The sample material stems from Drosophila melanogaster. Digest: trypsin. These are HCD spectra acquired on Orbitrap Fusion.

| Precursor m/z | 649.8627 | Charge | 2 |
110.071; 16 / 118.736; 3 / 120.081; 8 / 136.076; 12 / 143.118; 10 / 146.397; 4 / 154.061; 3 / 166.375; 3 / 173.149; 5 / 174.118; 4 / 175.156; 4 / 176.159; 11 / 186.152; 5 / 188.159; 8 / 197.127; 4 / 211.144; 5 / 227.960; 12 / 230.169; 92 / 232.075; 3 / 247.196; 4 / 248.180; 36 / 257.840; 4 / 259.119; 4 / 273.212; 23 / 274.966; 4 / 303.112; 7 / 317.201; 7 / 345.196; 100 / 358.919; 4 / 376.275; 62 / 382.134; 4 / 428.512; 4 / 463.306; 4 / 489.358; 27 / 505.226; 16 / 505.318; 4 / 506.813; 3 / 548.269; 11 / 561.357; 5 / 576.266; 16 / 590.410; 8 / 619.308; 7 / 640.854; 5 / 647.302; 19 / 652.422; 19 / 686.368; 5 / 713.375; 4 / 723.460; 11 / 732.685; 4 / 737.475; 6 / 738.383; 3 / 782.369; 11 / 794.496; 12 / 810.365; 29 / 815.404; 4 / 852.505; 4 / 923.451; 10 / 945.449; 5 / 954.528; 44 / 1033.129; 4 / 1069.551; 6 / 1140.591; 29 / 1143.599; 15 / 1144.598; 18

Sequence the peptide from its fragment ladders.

A precursor at m/z 649.8627 with charge 2+ means a neutral mass of 1297.711 Da.

y ladder (C-terminus first), start = water + proton (19.018):
y1 376.275: +357.257 = K(+229.16)
y2 489.358: +113.083 = L/I
y3 652.422: +163.064 = Y
y4 723.460: +71.038 = A
y5 794.496: +71.036 = A
y6 954.528: +160.032 = C(+57.02)
From the final y ion to the full peptide (MH+): 344.19 = a mass that would fit D, after taking off the terminal +229.16

The b series is read from the N-terminus and starts from a proton (1.007):
b1 345.196: +344.189 = a mass that would fit D, after taking off the terminal +229.16
b2 505.226: +160.030 = C(+57.02)
b3 576.266: +71.040 = A
b4 647.302: +71.036 = A
b5 810.365: +163.063 = Y
b6 923.451: +113.086 = L/I
Last b -> MH+ - H2O (whole peptide): 357.26 = K(+229.16)

Putting the steps together: {344.189}C[+57.0215]AAYLK[+229.1629]. This is not a full sequence. L = Leu or Ile.

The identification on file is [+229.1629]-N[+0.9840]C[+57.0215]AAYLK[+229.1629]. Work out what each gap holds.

344.189 = [+229.1629]-N[+0.9840] (calculated 344.190)
The peptide's calculated mass is 1297.711 Da.

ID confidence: 99%
Ions assigned: {"immonium Y": 136.076, "intact tag": 230.169, "int(C[+57.0215]A)": 232.075, "int(C[+57.0215]AA)": 303.112, "a1": 317.201, "b1": 345.196, "y1": 376.275, "y2": 489.358, "b2": 505.226, "a3": 548.269, "b3": 576.266, "a4": 619.308, "precursor-H2O++": 640.854, "b4": 647.302, "y3": 652.422, "y4": 723.460, "a5": 782.369, "y5": 794.496, "b5": 810.365, "b6": 923.451, "y6": 954.528}